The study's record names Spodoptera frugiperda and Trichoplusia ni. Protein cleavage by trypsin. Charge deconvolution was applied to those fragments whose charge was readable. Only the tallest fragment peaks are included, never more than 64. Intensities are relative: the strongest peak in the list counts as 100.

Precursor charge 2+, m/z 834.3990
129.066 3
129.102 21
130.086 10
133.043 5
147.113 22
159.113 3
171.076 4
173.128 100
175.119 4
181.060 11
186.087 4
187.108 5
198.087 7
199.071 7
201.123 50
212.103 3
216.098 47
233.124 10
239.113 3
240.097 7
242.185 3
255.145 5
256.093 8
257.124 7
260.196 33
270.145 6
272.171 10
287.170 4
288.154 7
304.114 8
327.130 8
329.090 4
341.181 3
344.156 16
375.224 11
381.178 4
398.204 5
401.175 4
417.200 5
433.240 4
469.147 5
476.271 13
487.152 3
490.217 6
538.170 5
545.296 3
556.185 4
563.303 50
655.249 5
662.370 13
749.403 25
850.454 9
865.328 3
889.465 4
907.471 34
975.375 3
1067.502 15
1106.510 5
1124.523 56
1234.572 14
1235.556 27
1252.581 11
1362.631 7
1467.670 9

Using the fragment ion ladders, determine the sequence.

Neutral mass 1666.783 Da (precursor m/z 834.3990, 2+).

Here is the y series, read from the C-terminus and starting from water plus a proton (19.018):
y1 147.113: +128.095 = K
y2 260.196: +113.083 = L/I
y3 375.224: +115.028 = D
y4 476.271: +101.047 = T
y5 563.303: +87.032 = S
y6 662.370: +99.067 = V
y7 749.403: +87.033 = S
y8 850.454: +101.051 = T
y9 907.471: +57.017 = G
y10 1067.502: +160.031 = C(+57.02)
y11 1124.523: +57.021 = G
y12 1252.581: +128.058 = Q
y14 1467.670: +215.089 = perhaps N + T, or Q + S (order unknown)
Whole peptide (MH+) minus the last y ion: 200.12 = perhaps L/I + S, or T + V (order unknown)

b series (read from the N-terminus; start 1.007, a proton):
b2 201.123: +200.116 = perhaps L/I + S, or T + V (order unknown)
b3 288.154: +87.031 = S

From b 288.154, y 1252.581 and the neutral mass: 128.06 = Q

That gives [200.116]SQQGC[Carbamidomethyl]GTSVSTDLK; these steps do not settle the rest. Mass does not tell L from I, so L stands for either.

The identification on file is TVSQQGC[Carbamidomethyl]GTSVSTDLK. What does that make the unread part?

200.116: TV, 200.116 by calculation
The whole peptide comes to 1666.783 Da, against 1666.783 measured.

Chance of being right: 99%
Labelled peaks: y1 (147.11) | y2 (260.20) | y3 (375.22) | y4 (476.27) | y5 (563.30) | y6 (662.37) | y7 (749.40) | y8 (850.45) | y9 (907.47) | y10 (1067.50) | y11 (1124.52) | y12 (1252.58) | y14 (1467.67) | b2 (201.12) | b3 (288.15) | y1-H2O (129.10) | y1-NH3 (130.09) | y2-H2O (242.19) | y5-H2O (545.30) | y9-H2O (889.47) | y11-H2O (1106.51) | y12-H2O (1234.57) | y12-NH3 (1235.56) | y13-H2O (1362.63) | b3-H2O (270.15) | b4-H2O (398.20) | a2 (173.13) | int. VS-CO (159.11) | int. QG (186.09) | int. VS (187.11) | int. SQ-H2O (198.09) | int. SQ (216.10) | int. QQ (257.12) | int. STD (304.11) | int. SQQ (344.16) | int. SQQG (401.18) | int. STDL (417.20) | imm. C(cam) (133.04)